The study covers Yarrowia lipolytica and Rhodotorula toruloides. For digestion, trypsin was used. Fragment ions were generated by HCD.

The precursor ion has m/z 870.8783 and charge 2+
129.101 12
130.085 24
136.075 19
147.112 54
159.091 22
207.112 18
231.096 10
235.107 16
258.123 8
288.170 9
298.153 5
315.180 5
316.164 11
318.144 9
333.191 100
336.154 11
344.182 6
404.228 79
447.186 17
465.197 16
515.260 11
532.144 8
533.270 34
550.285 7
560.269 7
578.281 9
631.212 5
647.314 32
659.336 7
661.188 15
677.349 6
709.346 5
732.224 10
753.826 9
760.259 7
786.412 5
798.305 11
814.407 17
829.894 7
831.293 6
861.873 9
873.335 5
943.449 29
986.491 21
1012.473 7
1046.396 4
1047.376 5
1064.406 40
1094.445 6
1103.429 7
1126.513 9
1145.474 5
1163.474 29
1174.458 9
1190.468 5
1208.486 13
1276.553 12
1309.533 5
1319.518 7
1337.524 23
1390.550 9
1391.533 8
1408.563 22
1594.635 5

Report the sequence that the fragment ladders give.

A neutral mass of 1739.742 Da follows from the precursor at m/z 870.8783 with charge 2+.

The y series goes from the C-terminus, and its starting value is water plus a proton (19.018):
y1 147.112: +128.094 = K
y2 333.191: +186.079 = W
y3 404.228: +71.037 = A
y4 533.270: +129.042 = E
y5 647.314: +114.044 = N
y6 798.305: +150.991 = C(+47.98)
y8 1064.406: +266.101 = a mass that would fit E + H
y9 1163.474: +99.068 = V
y10 1276.553: +113.079 = L/I
Mass difference, last y ion to MH+: 464.20 = a gap that this step does not resolve

b series, read from the N-terminus, beginning at a proton (1.007):
b2 235.107: +234.100 = a mass that would fit A + Y, or F + S, or H + P
b3 336.154: +101.047 = T
b4 465.197: +129.043 = E
b5 578.281: +113.084 = L/I
b6 677.349: +99.068 = V
b7 814.407: +137.058 = H
b8 943.449: +129.042 = E
b9 1094.445: +150.996 = C(+47.98)
b10 1208.486: +114.041 = N
b11 1337.524: +129.038 = E
b12 1408.563: +71.039 = A
b13 1594.635: +186.072 = W
Whole peptide (MH+, less water) minus the last b ion: 128.10 = K

The steps fix [234.100 Da]TELVHEC(triox)NEAWK, where a mass stands for residues that they leave open. L = Leu or Ile.

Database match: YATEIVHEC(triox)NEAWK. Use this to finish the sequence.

234.100: YA, 234.100 by calculation
The peptide's calculated mass is 1739.746 Da.

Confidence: good
Identified fragments: [(129.101, "y1-H2O"), (130.085, "y1-NH3"), (136.075, "Y immonium"), (147.112, "y1"), (159.091, "W immonium"), (207.112, "a2"), (231.096, "internal TE"), (235.107, "b2"), (258.123, "internal AW"), (315.180, "y2-H2O"), (316.164, "y2-NH3"), (318.144, "b3-H2O"), (333.191, "y2"), (336.154, "b3"), (344.182, "internal TEI"), (404.228, "y3"), (447.186, "b4-H2O"), (465.197, "b4"), (515.260, "y4-H2O"), (532.144, "internal HEC(triox)N"), (533.270, "y4"), (550.285, "a5"), (560.269, "b5-H2O"), (578.281, "b5"), (647.314, "y5"), (659.336, "b6-H2O"), (677.349, "b6"), (753.826, "y12++"), (786.412, "a7"), (798.305, "y6"), (814.407, "b7"), (861.873, "precursor-H2O++"), (943.449, "b8"), (1046.396, "y8-H2O"), (1047.376, "y8-NH3"), (1064.406, "y8"), (1094.445, "b9"), (1145.474, "y9-H2O"), (1163.474, "y9"), (1190.468, "b10-H2O"), (1208.486, "b10"), (1276.553, "y10"), (1309.533, "a11"), (1319.518, "b11-H2O"), (1337.524, "b11"), (1390.550, "b12-H2O"), (1391.533, "b12-NH3"), (1408.563, "b12"), (1594.635, "b13")]